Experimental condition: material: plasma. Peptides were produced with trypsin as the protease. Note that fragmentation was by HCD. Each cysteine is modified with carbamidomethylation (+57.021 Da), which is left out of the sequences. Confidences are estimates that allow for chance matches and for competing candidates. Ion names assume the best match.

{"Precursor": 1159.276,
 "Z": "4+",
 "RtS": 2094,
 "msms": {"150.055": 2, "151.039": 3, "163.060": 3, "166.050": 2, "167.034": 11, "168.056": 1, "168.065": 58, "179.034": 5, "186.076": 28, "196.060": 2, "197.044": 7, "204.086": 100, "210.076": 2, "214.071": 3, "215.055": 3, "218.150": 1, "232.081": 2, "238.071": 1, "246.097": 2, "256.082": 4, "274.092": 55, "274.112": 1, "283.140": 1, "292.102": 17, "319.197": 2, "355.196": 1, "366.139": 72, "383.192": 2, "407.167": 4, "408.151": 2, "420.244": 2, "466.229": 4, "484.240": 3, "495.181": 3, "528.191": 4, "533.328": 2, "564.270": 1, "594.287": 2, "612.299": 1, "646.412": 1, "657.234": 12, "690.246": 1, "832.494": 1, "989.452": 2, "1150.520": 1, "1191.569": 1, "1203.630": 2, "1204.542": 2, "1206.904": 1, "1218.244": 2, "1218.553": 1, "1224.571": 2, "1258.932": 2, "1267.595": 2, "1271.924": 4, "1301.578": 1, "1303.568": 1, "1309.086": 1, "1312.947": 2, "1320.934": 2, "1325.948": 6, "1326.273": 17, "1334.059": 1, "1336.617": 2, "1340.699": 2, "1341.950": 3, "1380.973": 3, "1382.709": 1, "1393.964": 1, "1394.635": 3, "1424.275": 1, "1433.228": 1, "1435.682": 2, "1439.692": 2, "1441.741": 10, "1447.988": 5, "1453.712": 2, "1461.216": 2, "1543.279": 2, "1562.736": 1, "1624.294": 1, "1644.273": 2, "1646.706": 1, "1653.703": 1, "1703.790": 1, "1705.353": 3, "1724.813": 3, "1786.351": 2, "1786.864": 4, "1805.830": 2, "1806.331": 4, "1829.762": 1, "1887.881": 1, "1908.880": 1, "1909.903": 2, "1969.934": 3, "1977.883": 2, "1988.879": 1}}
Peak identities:
- 204.086: oxonium HexNAc
- 366.139: oxonium HexHexNAc
- 168.065: oxonium HexNAc-2H2O
- 274.092: oxonium NeuAc-H2O
- 186.076: oxonium HexNAc-H2O
- 292.102: oxonium NeuAc
- 657.234: oxonium HexHexNAcNeuAc
- 1441.741: Y1²⁺
- 1786.864: Y5²⁺ 13C
- 528.191: oxonium Hex2HexNAc
- 533.328: y5
- 1203.630: y10
- 420.244: y4
- 1543.279: Y2²⁺
- 319.197: y3
- 1786.351: Y5²⁺
- 1624.294: Y3²⁺
- 218.150: y2
- 646.412: y6
- 832.494: y7
Assignment: MVSHHN(HexNAc5Hex4NeuAc1)LTTGATLINEQWLLTTAK (0.90)
Modifications: an N-glycan of composition HexNAc5Hex4NeuAc1 on N6; Molecular formula: C193H313N39O89S; Cleavages seen: 7 of 23; Measured neutral mass: 4633.075 Da